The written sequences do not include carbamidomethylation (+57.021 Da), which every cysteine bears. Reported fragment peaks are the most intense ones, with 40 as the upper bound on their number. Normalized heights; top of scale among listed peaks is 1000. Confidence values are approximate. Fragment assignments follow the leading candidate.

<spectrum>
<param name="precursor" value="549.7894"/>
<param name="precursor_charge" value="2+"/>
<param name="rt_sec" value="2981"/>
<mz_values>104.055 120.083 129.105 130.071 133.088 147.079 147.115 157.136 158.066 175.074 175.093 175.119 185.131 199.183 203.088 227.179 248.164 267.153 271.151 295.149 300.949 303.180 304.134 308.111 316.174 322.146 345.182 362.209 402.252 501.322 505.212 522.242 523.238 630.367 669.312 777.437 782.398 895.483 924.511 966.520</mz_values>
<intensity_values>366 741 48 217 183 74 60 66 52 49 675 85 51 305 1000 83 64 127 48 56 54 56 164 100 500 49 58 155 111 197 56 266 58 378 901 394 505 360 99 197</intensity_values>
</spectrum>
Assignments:
- 175.119: y1
- 303.180: y2
- 402.252: y3
- 501.322: y4
- 630.367: y5
- 777.437: y6
- 924.511: y7
- 175.074: b2
- 322.146: b3
- 304.134: b3-H2O
- 147.079: a2
- 120.083: F immonium
Top hit: SSFFEVVQR
Confidence: 0.99
Modifications: none; Chemical formula: C50H75N13O15; Theoretical neutral mass: 1097.5506 Da; Precursor error: +12.4 ppm; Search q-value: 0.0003; Order taken from the database: none

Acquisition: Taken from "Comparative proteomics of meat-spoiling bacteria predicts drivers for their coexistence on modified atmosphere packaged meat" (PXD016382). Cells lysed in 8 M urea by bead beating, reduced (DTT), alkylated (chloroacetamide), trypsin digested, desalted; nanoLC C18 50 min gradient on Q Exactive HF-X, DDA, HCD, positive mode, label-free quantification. The sample: material: bacterial cells; medium: meat simulation medium; time: exponential growth phase. Protein digestion was performed with trypsin. Instrument: Q Exactive HF-X; fragmentation: HCD.